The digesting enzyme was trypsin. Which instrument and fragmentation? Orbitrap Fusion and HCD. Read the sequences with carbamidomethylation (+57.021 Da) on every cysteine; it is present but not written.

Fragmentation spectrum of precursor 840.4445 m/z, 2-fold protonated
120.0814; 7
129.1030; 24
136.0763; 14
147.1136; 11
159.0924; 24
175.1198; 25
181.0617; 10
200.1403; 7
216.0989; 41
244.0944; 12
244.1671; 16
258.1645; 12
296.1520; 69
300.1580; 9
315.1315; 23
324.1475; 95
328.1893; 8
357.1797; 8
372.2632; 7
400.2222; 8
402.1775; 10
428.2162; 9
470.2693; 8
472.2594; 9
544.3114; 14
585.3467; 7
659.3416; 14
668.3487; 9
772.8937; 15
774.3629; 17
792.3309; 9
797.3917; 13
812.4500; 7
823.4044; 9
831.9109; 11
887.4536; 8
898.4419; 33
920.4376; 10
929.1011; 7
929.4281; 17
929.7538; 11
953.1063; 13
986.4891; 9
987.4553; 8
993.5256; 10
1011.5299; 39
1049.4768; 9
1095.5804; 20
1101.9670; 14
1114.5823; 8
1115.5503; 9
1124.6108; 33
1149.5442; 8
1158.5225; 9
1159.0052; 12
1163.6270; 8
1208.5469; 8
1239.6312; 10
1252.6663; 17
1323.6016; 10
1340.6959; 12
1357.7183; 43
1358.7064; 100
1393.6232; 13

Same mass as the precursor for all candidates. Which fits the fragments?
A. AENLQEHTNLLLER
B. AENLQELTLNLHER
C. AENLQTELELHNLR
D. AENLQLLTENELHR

The peptide is AENLQLLTENELHR (D).

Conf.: 99%
Assignments: 175.1198 [y1]; 315.1315 [b3]; 357.1797 [internal ENL]; 400.2222 [a4]; 428.2162 [b4]; 668.3487 [y5]; 797.3917 [y6]; 898.4419 [y7]; 1011.5299 [y8]; 1124.6108 [y9]; 1252.6663 [y10]